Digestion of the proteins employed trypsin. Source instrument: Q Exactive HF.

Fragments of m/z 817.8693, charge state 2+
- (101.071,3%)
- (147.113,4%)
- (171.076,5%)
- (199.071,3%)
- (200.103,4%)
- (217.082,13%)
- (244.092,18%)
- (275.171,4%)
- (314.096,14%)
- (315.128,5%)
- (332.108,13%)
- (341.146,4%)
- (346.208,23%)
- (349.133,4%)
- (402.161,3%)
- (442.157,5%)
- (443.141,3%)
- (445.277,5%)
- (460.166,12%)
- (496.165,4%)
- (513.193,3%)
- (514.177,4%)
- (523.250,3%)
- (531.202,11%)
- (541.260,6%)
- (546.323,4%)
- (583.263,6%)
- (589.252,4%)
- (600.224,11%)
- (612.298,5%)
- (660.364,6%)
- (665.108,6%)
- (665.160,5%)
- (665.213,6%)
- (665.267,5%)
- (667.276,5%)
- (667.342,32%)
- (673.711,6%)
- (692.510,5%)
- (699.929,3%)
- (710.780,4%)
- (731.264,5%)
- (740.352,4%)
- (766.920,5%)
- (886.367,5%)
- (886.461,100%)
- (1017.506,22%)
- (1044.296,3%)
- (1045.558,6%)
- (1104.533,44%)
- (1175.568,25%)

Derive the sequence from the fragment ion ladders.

The precursor ion (m/z 817.8693, charge 2+) has a neutral mass of 1633.724 Da.

Start at 19.018 (water plus a proton) and follow the y series from the C-terminus:
y1 147.113: +128.095 = K
y2 275.171: +128.058 = Q
y3 346.208: +71.037 = A
y4 445.277: +99.069 = V
y5 546.323: +101.046 = T
y6 660.364: +114.041 = N
y8 886.461: +226.097 = a gap that fits E + P (order open)
y9 1017.506: +131.045 = M
y10 1104.533: +87.027 = S
y11 1175.568: +71.035 = A
The last y ion falls 459.16 short of MH+, which corresponds to a gap (residues unknown)

The b ladder begins at 1.007 (a proton) and is read from the N-terminus:
b2 217.082: +216.075 = a gap that fits D + T, or E + S (order open)
b3 332.108: +115.026 = D
b4 460.166: +128.058 = Q
b5 531.202: +71.036 = A

These singly charged ions give only part of the sequence: (216.075 Da)DQASM(226.097 Da)NTVAQK.

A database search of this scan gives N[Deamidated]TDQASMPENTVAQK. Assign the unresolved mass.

216.075: N[Deamidated]T, 216.075 by calculation
226.097: PE, 226.095 by calculation
Whole peptide: calculated 1633.725 Da, measured 1633.724.

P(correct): 0.98
Fragment matches: 101.071: imm(Q); 147.113: y1; 199.071: b2-H2O; 200.103: internal-QA; 217.082: b2; 244.092: internal-DQ; 275.171: y2; 314.096: b3-H2O; 315.128: internal-DQA; 332.108: b3; 341.146: internal-PEN; 346.208: y3; 402.161: internal-DQAS; 442.157: b4-H2O; 443.141: b4-NH3; 445.277: y4; 460.166: b4; 513.193: b5-H2O; 514.177: b5-NH3; 531.202: b5; 541.260: internal-PENTV; 546.323: y5; 600.224: b6-H2O; 612.298: internal-PENTVA; 660.364: y6; 731.264: b7-H2O; 886.461: y8; 1017.506: y9; 1104.533: y10; 1175.568: y11